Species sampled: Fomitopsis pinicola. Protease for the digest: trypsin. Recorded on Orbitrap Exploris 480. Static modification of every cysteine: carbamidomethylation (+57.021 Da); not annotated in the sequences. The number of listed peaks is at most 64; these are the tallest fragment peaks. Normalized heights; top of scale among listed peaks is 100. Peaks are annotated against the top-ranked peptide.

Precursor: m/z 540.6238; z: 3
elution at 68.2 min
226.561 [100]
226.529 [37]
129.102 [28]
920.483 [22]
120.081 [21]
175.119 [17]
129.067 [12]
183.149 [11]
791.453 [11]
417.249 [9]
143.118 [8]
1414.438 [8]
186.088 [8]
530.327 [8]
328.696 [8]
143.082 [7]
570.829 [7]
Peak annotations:
120.081	immonium F
129.067	b2
175.119	y1
186.088	b3
417.249	y3
530.327	y4
791.453	y6
920.483	y7
Peptide: GAGIAAMKEFNILER
Certainty: 99%
Also possible: none
Molecular formula: C71H118N20O21S
Theoretical neutral mass: 1618.8501 Da
Precursor error: -0.3 ppm
Cleavages seen: 7 of 14
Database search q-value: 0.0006
Observed mass: 1618.850 Da